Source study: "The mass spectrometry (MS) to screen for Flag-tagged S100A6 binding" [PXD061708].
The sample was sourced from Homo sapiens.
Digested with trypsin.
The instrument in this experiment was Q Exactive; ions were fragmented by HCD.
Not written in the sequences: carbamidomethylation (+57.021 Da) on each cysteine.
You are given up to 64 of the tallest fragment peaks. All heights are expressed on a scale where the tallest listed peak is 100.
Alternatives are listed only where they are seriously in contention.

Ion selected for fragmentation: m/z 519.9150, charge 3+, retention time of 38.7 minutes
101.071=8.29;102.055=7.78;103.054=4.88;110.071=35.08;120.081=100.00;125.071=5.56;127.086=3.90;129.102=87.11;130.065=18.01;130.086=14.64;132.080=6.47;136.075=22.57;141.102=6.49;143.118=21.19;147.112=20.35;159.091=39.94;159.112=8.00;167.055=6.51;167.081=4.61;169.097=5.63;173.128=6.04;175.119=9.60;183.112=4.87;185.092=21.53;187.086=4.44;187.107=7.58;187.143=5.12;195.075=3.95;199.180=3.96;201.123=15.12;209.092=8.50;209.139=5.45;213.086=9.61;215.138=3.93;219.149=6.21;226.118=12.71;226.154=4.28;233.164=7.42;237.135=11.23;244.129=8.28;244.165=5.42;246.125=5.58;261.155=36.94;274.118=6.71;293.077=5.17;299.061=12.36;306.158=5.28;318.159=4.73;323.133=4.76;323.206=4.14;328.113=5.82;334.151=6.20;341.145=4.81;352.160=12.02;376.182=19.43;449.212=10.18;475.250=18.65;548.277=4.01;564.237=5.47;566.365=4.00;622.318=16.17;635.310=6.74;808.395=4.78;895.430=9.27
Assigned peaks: 147.11 [y1]; 261.16 [y2]; 376.18 [y3]; 475.25 [y4]; 622.32 [y5]; 808.40 [y6]; 895.43 [y7]; 213.09 [b2]; 328.11 [b3]; 564.24 [b5]; 129.10 [y1-H2O]; 130.09 [y1-NH3]; 244.13 [y2-NH3]; 195.08 [b2-H2O]; 185.09 [a2]; 159.11 [internal-VS-CO]; 169.10 [internal-VS-H2O]; 187.11 [internal-VS]; 209.14 [internal-VH-CO]; 237.14 [internal-VH]; 246.13 [internal-SW-CO]; 274.12 [internal-SW]; 306.16 [internal-WF-CO]; 334.15 [internal-WF]; 352.16 [internal-DVH]; 449.21 [internal-PDVH]; 548.28 [internal-PDVHV]; 635.31 [internal-PDVHVS]; 110.07 [imm H]; 120.08 [imm F]; 159.09 [imm W]
Interpretation: DPDVHVSWFVDNK
Reliability: 0.99
Alternative assignments: none found
Modifications: none; Monoisotopic mass: 1556.7260 Da; Precursor mass error: -1.8 ppm; Share of listed intensity explained: 68%; Backbone bonds with an ion: 10 of 12; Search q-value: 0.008; Precursor neutral mass: 1556.723 Da; Stretches of unproven order: D1-P2, V4-H5